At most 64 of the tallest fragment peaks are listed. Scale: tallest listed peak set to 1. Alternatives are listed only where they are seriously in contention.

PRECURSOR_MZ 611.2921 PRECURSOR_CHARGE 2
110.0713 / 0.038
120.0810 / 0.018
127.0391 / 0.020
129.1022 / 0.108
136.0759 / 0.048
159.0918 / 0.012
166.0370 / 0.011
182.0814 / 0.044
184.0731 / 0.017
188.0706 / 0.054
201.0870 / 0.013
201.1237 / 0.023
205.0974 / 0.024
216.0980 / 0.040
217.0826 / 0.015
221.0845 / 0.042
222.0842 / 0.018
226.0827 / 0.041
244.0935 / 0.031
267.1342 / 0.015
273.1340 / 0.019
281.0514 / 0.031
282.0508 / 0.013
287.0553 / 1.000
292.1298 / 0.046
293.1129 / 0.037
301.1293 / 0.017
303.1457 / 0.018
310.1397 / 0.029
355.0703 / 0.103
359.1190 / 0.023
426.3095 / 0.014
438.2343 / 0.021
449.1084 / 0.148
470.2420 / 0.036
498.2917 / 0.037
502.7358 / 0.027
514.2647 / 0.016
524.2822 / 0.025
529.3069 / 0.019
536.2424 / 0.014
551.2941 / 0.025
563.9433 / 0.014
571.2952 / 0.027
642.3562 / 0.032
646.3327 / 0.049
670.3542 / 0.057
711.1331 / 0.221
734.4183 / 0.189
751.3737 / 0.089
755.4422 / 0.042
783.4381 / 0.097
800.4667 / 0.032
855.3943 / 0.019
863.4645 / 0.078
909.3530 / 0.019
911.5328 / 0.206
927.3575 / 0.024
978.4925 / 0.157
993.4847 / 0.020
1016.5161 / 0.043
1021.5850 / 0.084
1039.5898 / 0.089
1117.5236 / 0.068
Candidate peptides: {"NEDEPIRVSY": 0.99}
Monoisotopic mass: 1220.5673 Da; Error: +1.9 ppm; Cleavages seen: 5 of 9; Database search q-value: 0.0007; Source protein: OTU domain-containing protein 5 (OTUD5, Q96G74); Location: 320-329; Taxon: Homo sapiens; Residues whose order the peaks leave open: N1-E2, P5-I6, R7-S9
Labelled peaks:
110.0713 / 0.038 n/a
120.0810 / 0.018 n/a
127.0391 / 0.020 n/a
129.1022 / 0.108 n/a
136.0759 / 0.048 imm Y
159.0918 / 0.012 n/a
166.0370 / 0.011 n/a
182.0814 / 0.044 y1
184.0731 / 0.017 n/a
188.0706 / 0.054 n/a
201.0870 / 0.013 n/a
201.1237 / 0.023 n/a
205.0974 / 0.024 n/a
216.0980 / 0.040 a2
217.0826 / 0.015 n/a
221.0845 / 0.042 n/a
222.0842 / 0.018 n/a
226.0827 / 0.041 b2-18
244.0935 / 0.031 b2
267.1342 / 0.015 n/a
273.1340 / 0.019 n/a
281.0514 / 0.031 n/a
282.0508 / 0.013 n/a
287.0553 / 1.000 n/a
292.1298 / 0.046 n/a
293.1129 / 0.037 n/a
301.1293 / 0.017 n/a
303.1457 / 0.018 n/a
310.1397 / 0.029 n/a
355.0703 / 0.103 n/a
359.1190 / 0.023 b3
426.3095 / 0.014 n/a
438.2343 / 0.021 n/a
449.1084 / 0.148 n/a
470.2420 / 0.036 n/a
498.2917 / 0.037 n/a
502.7358 / 0.027 n/a
514.2647 / 0.016 n/a
524.2822 / 0.025 y4
529.3069 / 0.019 n/a
536.2424 / 0.014 n/a
551.2941 / 0.025 n/a
563.9433 / 0.014 n/a
571.2952 / 0.027 n/a
642.3562 / 0.032 n/a
646.3327 / 0.049 n/a
670.3542 / 0.057 n/a
711.1331 / 0.221 n/a
734.4183 / 0.189 y6
751.3737 / 0.089 n/a
755.4422 / 0.042 n/a
783.4381 / 0.097 n/a
800.4667 / 0.032 n/a
855.3943 / 0.019 n/a
863.4645 / 0.078 y7
909.3530 / 0.019 n/a
911.5328 / 0.206 n/a
927.3575 / 0.024 n/a
978.4925 / 0.157 y8
993.4847 / 0.020 n/a
1016.5161 / 0.043 n/a
1021.5850 / 0.084 n/a
1039.5898 / 0.089 n/a
1117.5236 / 0.068 n/a

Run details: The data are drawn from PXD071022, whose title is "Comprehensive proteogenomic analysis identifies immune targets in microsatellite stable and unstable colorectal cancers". Source organism: Homo sapiens. Conditions of this sample: material: primary tumor tissue (sigmoid colon); clinical group: colon adenocarcinoma; extract: HLA class I peptides (W6/32 immunoprecipitation). Digestion: none; peptides measured without protease treatment. Mass spectrometer: Orbitrap Ascend.